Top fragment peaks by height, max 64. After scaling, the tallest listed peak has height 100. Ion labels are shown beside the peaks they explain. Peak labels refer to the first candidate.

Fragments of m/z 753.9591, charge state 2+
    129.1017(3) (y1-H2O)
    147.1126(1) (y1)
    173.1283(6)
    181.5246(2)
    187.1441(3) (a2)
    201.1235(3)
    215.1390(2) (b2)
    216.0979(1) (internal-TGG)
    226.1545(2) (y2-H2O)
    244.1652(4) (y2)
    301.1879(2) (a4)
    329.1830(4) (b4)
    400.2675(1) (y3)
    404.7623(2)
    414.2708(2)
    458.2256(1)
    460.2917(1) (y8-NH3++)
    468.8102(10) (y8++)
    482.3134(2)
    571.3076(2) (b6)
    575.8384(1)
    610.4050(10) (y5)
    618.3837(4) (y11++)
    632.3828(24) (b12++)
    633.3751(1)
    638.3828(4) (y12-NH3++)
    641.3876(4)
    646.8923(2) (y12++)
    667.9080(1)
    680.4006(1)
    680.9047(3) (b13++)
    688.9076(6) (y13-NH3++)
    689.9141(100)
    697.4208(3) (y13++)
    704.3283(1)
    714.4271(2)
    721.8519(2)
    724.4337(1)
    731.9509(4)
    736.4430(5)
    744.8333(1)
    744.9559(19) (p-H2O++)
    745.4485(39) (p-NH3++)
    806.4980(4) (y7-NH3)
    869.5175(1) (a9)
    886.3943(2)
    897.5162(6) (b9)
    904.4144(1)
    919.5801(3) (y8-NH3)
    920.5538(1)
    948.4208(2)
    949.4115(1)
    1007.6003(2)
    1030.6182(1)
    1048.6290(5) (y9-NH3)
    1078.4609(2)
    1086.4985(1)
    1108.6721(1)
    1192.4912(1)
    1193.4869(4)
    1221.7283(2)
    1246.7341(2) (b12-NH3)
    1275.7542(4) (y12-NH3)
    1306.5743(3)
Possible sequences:
1. ITGGIELGRPIRPK - 99%
PTMs: none
Formula: C67H119N21O18
Theoretical neutral mass: 1505.9042 Da
Backbone bonds with an ion: 9 of 13
Source protein: Outer envelope protein 80 (KIW84_057916, A0A9D4X4X6)
Precursor neutral mass: 1505.904 Da
Order not fixed by the main ion series: I5-E6, L7-R9, P10-I11

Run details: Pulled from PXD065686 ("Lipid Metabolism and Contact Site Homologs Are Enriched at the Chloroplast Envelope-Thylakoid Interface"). organism=Lathyrus oleraceus. Conditions of this sample: material: chloroplast membrane fraction; extract: sucrose gradient membrane fraction, in-gel tryptic digest. Enzymatic digestion was performed using trypsin. Acquired on Orbitrap Eclipse.